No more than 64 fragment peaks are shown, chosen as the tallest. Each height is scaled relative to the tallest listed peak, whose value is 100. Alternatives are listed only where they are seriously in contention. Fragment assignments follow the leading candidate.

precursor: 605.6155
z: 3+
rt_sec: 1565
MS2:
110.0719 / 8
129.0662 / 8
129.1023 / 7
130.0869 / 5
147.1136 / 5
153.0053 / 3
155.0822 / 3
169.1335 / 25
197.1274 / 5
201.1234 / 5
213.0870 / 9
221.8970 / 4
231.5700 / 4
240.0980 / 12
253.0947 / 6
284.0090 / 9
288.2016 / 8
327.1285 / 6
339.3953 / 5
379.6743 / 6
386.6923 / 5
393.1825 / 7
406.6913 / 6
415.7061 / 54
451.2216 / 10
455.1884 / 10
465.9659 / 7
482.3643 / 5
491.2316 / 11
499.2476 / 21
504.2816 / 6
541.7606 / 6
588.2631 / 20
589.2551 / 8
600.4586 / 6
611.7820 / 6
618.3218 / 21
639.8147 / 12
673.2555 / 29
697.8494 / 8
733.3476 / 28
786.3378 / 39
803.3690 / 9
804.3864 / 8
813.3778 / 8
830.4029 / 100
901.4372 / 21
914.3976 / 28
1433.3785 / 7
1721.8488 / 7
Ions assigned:
| m/z | ion |
|---|---|
| 110.0719 | immonium H |
| 129.1023 | y1-H2O |
| 130.0869 | y1-NH3 |
| 147.1136 | y1 |
| 213.0870 | internal PD |
| 240.0980 | b2-H2O |
| 253.0947 | internal HD |
| 327.1285 | internal PDN |
| 393.1825 | a3 |
| 406.6913 | y7-H2O^2 |
| 415.7061 | y7^2 |
| 451.2216 | y8^2 |
| 455.1884 | internal PDNQ |
| 504.2816 | y4 |
| 618.3218 | y5 |
| 673.2555 | b5 |
| 697.8494 | y12^2 |
| 733.3476 | y6 |
| 786.3378 | b6 |
| 813.3778 | y7-NH3 |
| 830.4029 | y7 |
| 901.4372 | y8 |
| 914.3976 | b7 |
Best candidate: [Acetyl]-SQYHDLQAPDNQQTK 99%
Modifications: acetylation on the N-terminus
Share of listed intensity explained: 66%
Backbone bonds with an ion: 9 of 14
Source protein: SH2 domain-containing protein 4A (SH2D4A, Q9H788)
Measured neutral mass: 1813.825 Da
Stretches of unproven order: S1-Y3, H4-D5, Q12-T14

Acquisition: Material from Homo sapiens was analysed. For digestion, trypsin was used. Fragmentation = HCD.